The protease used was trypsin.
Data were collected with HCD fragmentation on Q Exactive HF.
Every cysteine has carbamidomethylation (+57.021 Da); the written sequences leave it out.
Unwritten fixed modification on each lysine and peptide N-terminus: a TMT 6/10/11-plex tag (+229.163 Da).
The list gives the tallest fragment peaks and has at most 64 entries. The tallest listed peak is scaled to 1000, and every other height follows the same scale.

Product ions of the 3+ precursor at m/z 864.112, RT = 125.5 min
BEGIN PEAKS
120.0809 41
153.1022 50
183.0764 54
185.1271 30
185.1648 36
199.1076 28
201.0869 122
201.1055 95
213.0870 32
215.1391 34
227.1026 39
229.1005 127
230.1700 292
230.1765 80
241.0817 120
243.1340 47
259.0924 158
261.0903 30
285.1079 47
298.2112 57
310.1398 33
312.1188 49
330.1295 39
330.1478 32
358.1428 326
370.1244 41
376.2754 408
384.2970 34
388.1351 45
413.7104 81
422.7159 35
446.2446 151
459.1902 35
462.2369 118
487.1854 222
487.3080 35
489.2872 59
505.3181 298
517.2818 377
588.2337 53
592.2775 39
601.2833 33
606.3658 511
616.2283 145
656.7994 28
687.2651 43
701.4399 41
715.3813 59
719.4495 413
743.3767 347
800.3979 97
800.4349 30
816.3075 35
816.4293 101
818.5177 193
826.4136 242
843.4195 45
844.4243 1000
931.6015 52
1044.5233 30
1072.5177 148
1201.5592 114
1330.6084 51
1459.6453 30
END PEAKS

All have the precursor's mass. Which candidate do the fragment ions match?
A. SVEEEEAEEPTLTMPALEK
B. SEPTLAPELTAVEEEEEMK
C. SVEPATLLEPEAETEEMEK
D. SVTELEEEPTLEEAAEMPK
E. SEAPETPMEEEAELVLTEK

(E)
In terms of matched b and y ions, the counts are 3 for A, 2 for B, 2 for C, 1 for D and 14 for E.

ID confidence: very high, 99%
Fragment matches: 183.0764 [int(EA-H2O)]; 199.1076 [int(TP)]; 201.0869 [int(EA)]; 201.1055 [int(PM-CO)]; 215.1391 [int(LT)]; 227.1026 [int(PE)]; 229.1005 [int(PM)]; 230.1700 [intact tag]; 241.0817 [int(EE-H2O)]; 243.1340 [int(EL)]; 259.0924 [int(EE)]; 261.0903 [int(ME)]; 312.1188 [int(EEA-H2O)]; 330.1295 [int(EEA)]; 330.1478 [int(TPM)]; 358.1428 [int(PME)]; 370.1244 [int(EEE-H2O)]; 376.2754 [y1]; 388.1351 [int(EEE)]; 446.2446 [b2]; 459.1902 [int(ETPM)]; 487.1854 [int(PMEE)]; 487.3080 [y2-H2O]; 489.2872 [a3]; 505.3181 [y2]; 517.2818 [b3]; 606.3658 [y3]; 616.2283 [int(PMEEE)]; 687.2651 [int(PMEEEA)]; 701.4399 [y4-H2O]; 715.3813 [a5]; 719.4495 [y4]; 743.3767 [b5]; 816.4293 [y12-H2O^2+]; 818.5177 [y5]; 826.4136 [b6-H2O]; 844.4243 [b6]; 931.6015 [y6]; 1044.5233 [a8]; 1072.5177 [b8]; 1201.5592 [b9]; 1330.6084 [b10]; 1459.6453 [b11]